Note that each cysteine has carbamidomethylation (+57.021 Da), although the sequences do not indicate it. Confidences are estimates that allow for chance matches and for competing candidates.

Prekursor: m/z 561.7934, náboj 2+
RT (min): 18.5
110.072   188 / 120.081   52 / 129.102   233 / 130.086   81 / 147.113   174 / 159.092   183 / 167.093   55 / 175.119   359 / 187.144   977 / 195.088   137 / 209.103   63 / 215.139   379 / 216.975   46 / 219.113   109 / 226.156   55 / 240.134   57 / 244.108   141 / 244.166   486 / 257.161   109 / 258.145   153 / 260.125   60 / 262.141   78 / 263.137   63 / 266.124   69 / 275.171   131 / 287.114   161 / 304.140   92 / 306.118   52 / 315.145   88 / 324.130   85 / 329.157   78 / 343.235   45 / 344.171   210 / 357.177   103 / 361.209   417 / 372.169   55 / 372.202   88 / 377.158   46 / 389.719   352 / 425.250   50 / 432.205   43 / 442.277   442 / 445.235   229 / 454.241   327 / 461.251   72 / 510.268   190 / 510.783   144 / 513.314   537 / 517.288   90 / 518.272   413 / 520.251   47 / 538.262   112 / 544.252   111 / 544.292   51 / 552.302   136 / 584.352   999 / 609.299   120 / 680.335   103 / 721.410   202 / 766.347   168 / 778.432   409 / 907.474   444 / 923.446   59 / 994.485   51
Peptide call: KAFEASGVADK
ID confidence: 90%
Competing matches: none in contention
Mods: none
Formula: C49H79N13O17
Monoisotopic mass: 1121.5717 Da
Matched intensity: 6%
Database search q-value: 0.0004
Source protein: Ribosomal protein (A0A0F7SLH7)
Stretches of unproven order: F3-A9
Peaks accounted for:
* 120.08 = F immonium
* 129.10 = y1-H2O
* 130.09 = y1-NH3
* 147.11 = y1
* 262.14 = y2
* 923.45 = y9
* 994.49 = y10

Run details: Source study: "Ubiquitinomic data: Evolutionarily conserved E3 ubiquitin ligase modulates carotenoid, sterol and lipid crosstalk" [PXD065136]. Species: Phaffia rhodozyma. Recorded for this sample: strain: CBS 6938; genotype: wild type; material: cells; time: 12 h culture; extract: K-ε-GG ubiquitin remnant peptide enrichment. The protein sample was treated with trypsin for digestion. Run on Q Exactive HF-X, fragmented with HCD.